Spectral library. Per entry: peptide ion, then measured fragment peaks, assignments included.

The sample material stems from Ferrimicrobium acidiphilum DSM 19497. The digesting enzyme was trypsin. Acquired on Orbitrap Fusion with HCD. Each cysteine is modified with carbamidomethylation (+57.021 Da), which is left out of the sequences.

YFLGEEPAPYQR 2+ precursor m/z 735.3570
136.076 [20][imm. Y] 139.778 [3] 173.405 [12] 174.884 [3] 190.358 [4] 200.103 [9] 283.145 [45][a2] 300.157 [4][int LGE]
311.140 [39][b2] 367.164 [4] 424.220 [6][b3] 429.199 [6][int LGEE] 446.316 [5] 486.225 [5] 522.703 [4] 563.296 [16][y4]
576.257 [5] 634.332 [4][y5] 679.365 [5] 731.387 [100][y6] 733.382 [8] 743.436 [5] 780.359 [5] 791.402 [5]
800.894 [4] 814.461 [5] 842.418 [5][y7-H2O] 860.429 [23][y7] 870.478 [17] 948.420 [6] 984.554 [6] 989.471 [11][y8]
1029.496 [5] 1046.494 [59][y9] 1048.483 [6] 1113.608 [7] 1158.544 [6] 1159.577 [43][y10] 1161.599 [8] 1170.650 [5]
1171.632 [10] 1172.656 [8] 1227.600 [6] 1270.724 [6]
How sure: secure, 99%

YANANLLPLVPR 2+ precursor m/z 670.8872
118.229 [3] 136.076 [13][imm. Y] 173.405 [7] 175.309 [4] 186.087 [4][int AN] 207.113 [7][a2] 221.128 [4] 235.108 [7][b2]
261.473 [4] 272.172 [14][y2] 317.390 [4] 349.151 [12][b3] 420.190 [8][b4] 478.219 [5] 517.209 [9][b5-NH3] 534.239 [6]
552.881 [5] 581.379 [100][y5] 602.296 [8] 630.292 [14][b6-NH3] 647.318 [7][b6] 694.465 [58][y6] 743.373 [8][b7-NH3] 807.546 [27][y7]
904.529 [5] 921.590 [38][y8] 930.284 [5] 992.623 [17][y9] 1106.671 [9][y10] 1188.672 [8] 1259.558 [5]
How sure: secure, 99%

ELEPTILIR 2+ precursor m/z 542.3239
171.113 [2][int PT-CO] 173.405 [4] 175.119 [8][y1] 181.097 [3][int PT-H2O] 187.145 [1] 197.128 [17] 199.108 [3][int PT] 209.092 [1]
215.139 [27][a2] 225.123 [12][b2-H2O] 233.481 [1] 243.134 [12][b2] 280.650 [1] 288.204 [6][y2] 308.212 [1][y5^2] 310.139 [2]
326.173 [1] 354.167 [3][b3-H2O] 356.740 [31][y6^2] 372.177 [2][b3] 395.229 [2] 401.287 [20][y3] 423.225 [2] 425.276 [2][int PTIL]
497.253 [2] 514.372 [14][y4] 534.256 [3] 536.310 [1] 596.323 [4] 615.419 [13][y5] 617.309 [2] 625.409 [3]
688.354 [7] 694.455 [2][y6-H2O] 695.447 [2][y6-NH3] 712.472 [100][y6] 724.382 [4] 725.372 [2] 757.363 [2] 801.436 [4]
823.491 [5] 841.513 [25][y7]
How sure: secure, 99%

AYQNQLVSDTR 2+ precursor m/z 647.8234
136.076 [17][imm. Y] 173.404 [3] 175.119 [4][y1] 207.113 [41][a2] 226.083 [4] 235.108 [20][b2] 243.109 [11][int QN] 252.136 [2]
276.167 [56][y2] 292.129 [8][int YQ] 354.141 [11] 356.193 [3][int NQL] 363.166 [16][b3] 371.167 [4][int QNQ] 391.194 [10][y3] 406.174 [2][int YQN]
422.203 [2] 439.233 [3] 450.201 [3] 460.189 [3] 467.225 [9] 477.210 [10][b4] 478.226 [79][y4] 484.251 [2][int QNQL]
494.237 [5] 513.255 [5] 521.239 [2] 521.768 [33][y9-H2O^2] 522.760 [2] 530.773 [18][y9^2] 549.268 [2] 566.294 [5]
571.214 [3] 577.295 [71][y5] 587.275 [3] 588.242 [13][b5-NH3] 603.791 [3][y10-NH3^2] 605.268 [14][b5] 612.305 [8][y10^2] 617.299 [3]
630.303 [3] 639.312 [12][p-NH3^2] 673.333 [6] 684.299 [3] 690.378 [74][y6] 700.354 [2] 701.328 [11][b6-NH3] 718.353 [9][b6]
767.366 [3] 772.401 [3] 783.373 [2] 800.400 [9][b7-NH3] 817.420 [6][b7] 818.436 [38][y7] 897.445 [2] 915.452 [13][y8-NH3]
932.479 [100][y8] 1026.484 [3] 1042.519 [2][y9-H2O] 1043.510 [26][y9-NH3] 1060.537 [46][y9] 1071.505 [3] 1097.518 [2] 1234.568 [7]
How sure: secure, 99%